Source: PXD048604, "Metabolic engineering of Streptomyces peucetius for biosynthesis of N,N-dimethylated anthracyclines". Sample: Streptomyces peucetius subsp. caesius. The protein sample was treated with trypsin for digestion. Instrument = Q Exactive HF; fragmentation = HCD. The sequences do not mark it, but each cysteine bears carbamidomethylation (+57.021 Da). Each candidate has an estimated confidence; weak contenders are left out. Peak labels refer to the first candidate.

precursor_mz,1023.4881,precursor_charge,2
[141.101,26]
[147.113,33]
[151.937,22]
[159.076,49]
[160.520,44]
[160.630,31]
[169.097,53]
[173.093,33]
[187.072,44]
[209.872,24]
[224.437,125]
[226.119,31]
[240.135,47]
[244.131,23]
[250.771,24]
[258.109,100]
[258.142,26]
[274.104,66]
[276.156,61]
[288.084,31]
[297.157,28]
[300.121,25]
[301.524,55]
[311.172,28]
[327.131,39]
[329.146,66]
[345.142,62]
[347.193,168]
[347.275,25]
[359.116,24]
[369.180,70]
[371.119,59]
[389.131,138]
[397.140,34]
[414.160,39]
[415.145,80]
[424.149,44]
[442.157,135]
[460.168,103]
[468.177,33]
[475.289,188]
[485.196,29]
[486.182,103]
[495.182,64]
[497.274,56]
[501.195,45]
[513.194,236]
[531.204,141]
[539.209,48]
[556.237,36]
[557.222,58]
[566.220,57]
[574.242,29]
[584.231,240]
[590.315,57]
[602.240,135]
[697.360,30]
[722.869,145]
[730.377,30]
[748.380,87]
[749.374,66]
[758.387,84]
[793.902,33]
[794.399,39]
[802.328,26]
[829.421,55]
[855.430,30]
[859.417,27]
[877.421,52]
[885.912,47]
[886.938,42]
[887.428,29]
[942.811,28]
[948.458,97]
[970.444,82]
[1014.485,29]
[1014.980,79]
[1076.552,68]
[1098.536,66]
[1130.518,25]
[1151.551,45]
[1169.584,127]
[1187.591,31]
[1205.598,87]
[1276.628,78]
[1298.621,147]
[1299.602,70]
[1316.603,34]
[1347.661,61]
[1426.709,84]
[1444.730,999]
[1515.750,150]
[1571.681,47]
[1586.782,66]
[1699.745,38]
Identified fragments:
147.113 → y1 +K
276.156 → y2 +E
347.193 → y3 +A
475.289 → y4 +K
590.315 → y5 +D
748.380 → y7 +SA
877.421 → y8 +E
948.458 → y9 +A
1076.552 → y10 +K
1205.598 → y11 +E
1276.628 → y12 +A
1347.661 → y13 +A
1444.730 → y14 +P
722.869 → y14 2+
1515.750 → y15 +A
758.387 → y15 2+
1586.782 → y16 +A
793.902 → y16 2+
829.421 → y17 2+ +A
886.938 → y18 2+ +D
159.076 → b2 +TG
274.104 → b3 +D
389.131 → b4 +D
460.168 → b5 +A
531.204 → b6 +A
602.240 → b7 +A
1571.681 → b17
885.912 → b19 2+ +KA
258.142 → y2-H2O
730.377 → y7-H2O
859.417 → y8-H2O
1187.591 → y11-H2O
1426.709 → y14-H2O
749.374 → y15-H2O 2+
371.119 → b4-H2O
442.157 → b5-H2O
513.194 → b6-H2O
584.231 → b7-H2O
1151.551 → b13-H2O
1014.485 → p-H2O 2+
1014.980 → p-NH3 2+
141.101 → AP-CO internal
169.097 → AP internal
187.072 → DA internal
240.135 → AAP internal
244.131 → DK internal
258.109 → DAA internal
288.084 → GDD internal
311.172 → AAAP internal
329.146 → DAAA internal
497.274 → PAAEK internal
794.399 → y16 2+ iso1
Rank 1: TGDDAAAPAAEKAESADKAEK (99%)
Bond coverage: 18 of 20; Observed mass: 2044.962 Da; Residues the ladder does not order: T1-G2, S15-A16